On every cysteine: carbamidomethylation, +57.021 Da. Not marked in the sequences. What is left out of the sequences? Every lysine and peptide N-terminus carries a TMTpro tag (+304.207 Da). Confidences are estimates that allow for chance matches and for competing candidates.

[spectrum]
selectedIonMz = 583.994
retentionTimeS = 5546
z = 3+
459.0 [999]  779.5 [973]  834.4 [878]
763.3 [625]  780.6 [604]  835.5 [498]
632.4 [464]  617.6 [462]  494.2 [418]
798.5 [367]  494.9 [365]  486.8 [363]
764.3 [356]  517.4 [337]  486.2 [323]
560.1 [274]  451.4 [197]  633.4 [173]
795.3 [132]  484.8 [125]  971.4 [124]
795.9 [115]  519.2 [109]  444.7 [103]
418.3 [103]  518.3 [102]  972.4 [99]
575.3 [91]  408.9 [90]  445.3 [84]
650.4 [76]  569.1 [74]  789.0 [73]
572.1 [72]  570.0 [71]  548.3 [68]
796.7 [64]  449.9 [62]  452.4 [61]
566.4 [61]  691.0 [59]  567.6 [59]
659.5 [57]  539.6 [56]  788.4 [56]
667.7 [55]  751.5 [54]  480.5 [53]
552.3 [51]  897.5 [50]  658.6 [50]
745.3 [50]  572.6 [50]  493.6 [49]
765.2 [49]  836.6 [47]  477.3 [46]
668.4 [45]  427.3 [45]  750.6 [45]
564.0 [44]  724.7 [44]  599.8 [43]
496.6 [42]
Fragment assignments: 517.4 [y4+], 763.3 [y6+], 834.4 [y7+], 971.4 [y8+], 486.2 [y8++], 418.3 [b1+], 779.5 [b4+], 459.0 [b5++], 494.2 [b6++], 617.6 [b8++], 788.4 [b11++], 408.9 [y7-H2O++], 560.1 [b7++ or y9++], 632.4 [b3+ or y5+], 518.3 [y4+ 13C], 764.3 [y6+ 13C], 780.6 [b4+ 13C], 835.5 [y7+ 13C], 972.4 [y8+ 13C]
Candidate: ITLFHAMDTLQR - 99%
Elemental formula: C72[13C]7H129N19[15N]2O21S
Calculated mass: 1748.9568 Da
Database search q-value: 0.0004
Protein: Metastasis-associated protein MTA2 (Mta2, Q9R190)
Position in protein: 229-240
Organism: Mus musculus
Cleavage: one end was not made by the enzyme
Order not fixed by the main ion series: T2-F4, M7-D8, T9-Q11

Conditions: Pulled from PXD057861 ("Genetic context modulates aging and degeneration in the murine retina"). The sample is from Mus musculus. Experimental condition: material: retina; mixed conditions: nine mouse strains at 4, 12 and 18 months, both sexes, plus pooled carrier channel. Digested with trypsin. Instrument = Orbitrap Eclipse; fragmentation = CID. The fragment scans are low resolution (about ±0.5 m/z).